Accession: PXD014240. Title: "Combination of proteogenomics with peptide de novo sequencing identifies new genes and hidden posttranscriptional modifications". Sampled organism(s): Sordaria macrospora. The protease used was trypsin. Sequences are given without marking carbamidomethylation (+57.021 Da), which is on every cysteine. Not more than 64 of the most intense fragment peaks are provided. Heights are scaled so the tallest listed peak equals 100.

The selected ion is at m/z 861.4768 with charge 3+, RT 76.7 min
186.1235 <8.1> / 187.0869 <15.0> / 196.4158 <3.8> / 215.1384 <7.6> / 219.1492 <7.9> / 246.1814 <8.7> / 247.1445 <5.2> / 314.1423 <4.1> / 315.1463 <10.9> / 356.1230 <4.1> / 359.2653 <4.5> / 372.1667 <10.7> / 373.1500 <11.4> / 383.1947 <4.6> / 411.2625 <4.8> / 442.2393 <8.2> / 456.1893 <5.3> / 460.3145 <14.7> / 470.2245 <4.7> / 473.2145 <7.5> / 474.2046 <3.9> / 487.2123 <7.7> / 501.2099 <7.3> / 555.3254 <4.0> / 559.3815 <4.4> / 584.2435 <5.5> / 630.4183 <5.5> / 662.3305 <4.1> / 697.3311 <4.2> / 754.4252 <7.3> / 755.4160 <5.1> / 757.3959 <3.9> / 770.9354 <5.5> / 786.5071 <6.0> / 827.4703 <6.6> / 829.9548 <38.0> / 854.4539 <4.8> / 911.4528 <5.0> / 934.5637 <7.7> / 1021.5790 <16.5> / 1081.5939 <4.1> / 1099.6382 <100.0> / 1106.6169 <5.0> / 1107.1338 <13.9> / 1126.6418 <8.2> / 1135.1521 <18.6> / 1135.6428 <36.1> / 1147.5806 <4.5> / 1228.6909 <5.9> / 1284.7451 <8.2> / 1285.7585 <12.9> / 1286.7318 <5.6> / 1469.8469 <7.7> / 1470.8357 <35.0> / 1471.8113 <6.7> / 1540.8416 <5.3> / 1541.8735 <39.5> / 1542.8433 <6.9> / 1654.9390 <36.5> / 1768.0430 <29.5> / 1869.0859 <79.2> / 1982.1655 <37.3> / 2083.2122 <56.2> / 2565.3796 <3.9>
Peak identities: 246.1814 = y2, 315.1463 = b3, 359.2653 = y3, 372.1667 = b4, 373.1500 = internal WGE, 460.3145 = y4, 470.2245 = internal PSEGV, 473.2145 = a5, 501.2099 = b5, 559.3815 = y5, 584.2435 = b6-H2O, 630.4183 = y6, 697.3311 = b7-H2O, 770.9354 = y16²⁺, 786.5071 = y8, 827.4703 = y17²⁺, 911.4528 = b9-H2O, 1099.6382 = y11, 1284.7451 = y13, 1285.7585 = y13+i, 1469.8469 = y15
Candidate: GAWGETITLLAGQGKPSEGVAVTLVK
Probability: 99%
PTMs: none | Theoretical neutral mass: 2581.4116 Da | Mass error: -1.2 ppm | Source protein: Nucleoporin NUP37 (SMACR_12120, A0A8S8ZJ34) | Organism: Sordaria macrospora | Observed mass: 2581.409 Da | Residues the ladder does not order: G1-W3, T6-L9, G12-Q13, G14-K15, P16-E18, G19-V20, V25-K26